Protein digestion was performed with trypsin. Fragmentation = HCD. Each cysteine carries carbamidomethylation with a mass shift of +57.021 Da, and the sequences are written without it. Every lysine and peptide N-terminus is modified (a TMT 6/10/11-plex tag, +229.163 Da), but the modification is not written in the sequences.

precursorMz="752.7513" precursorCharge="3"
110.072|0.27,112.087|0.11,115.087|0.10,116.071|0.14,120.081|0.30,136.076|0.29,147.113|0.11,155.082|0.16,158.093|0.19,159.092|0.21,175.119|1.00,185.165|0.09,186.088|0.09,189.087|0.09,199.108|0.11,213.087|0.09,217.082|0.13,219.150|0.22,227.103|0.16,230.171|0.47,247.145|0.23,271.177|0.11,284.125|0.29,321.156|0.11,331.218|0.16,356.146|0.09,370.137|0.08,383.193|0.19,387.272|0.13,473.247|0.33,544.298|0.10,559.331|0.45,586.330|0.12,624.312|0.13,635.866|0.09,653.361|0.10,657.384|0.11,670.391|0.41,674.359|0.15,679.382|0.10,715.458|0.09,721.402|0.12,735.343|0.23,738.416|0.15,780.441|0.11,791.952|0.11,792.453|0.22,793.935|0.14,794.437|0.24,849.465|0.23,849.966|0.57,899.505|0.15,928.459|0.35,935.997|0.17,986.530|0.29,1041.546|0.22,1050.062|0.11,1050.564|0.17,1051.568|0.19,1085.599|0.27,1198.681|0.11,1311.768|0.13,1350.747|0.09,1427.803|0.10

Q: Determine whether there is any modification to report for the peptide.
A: No.

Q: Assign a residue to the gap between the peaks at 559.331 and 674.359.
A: They sit 115.028 apart, and that matches aspartate (D) (residue mass 115.027).

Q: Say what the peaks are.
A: 175.119 is y1 +R; 387.272 is y3 +VI; 670.391 is y6 +PGE; 899.505 is y8 +TQ; 986.530 is y9 +S; 1085.599 is y10 +V; 1198.681 is y11 +I; 1311.768 is y12 +L; 791.952 is y14(2+) +RD; 849.465 is y15(2+) +D; 331.218 is b1 +T; 559.331 is b3 +LD; 674.359 is b4 +D; 473.247 is b6(2+) +RD; 586.330 is b8(2+) +LI; 635.866 is b9(2+) +V; 679.382 is b10(2+) +S; 793.935 is b12(2+) +TQ; 158.093 is y1-NH3; 271.177 is y2-NH3; 653.361 is y6-NH3; 780.441 is y7-H2O; 928.459 is b6-NH3; 1041.546 is b7-NH3; 155.082 is internal-PG; 189.087 is internal-ST; 284.125 is internal-PGE; 383.193 is internal-PGEV; 112.087 is imm(R-NH3); 230.171 is cleaved tag; 794.437 is b12(2+) iso1

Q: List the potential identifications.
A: TLDDRDLIVSTQPGEVIR (0.99)

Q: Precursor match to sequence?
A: The m/z should be 752.7514 in theory, so the error is -0.2 ppm.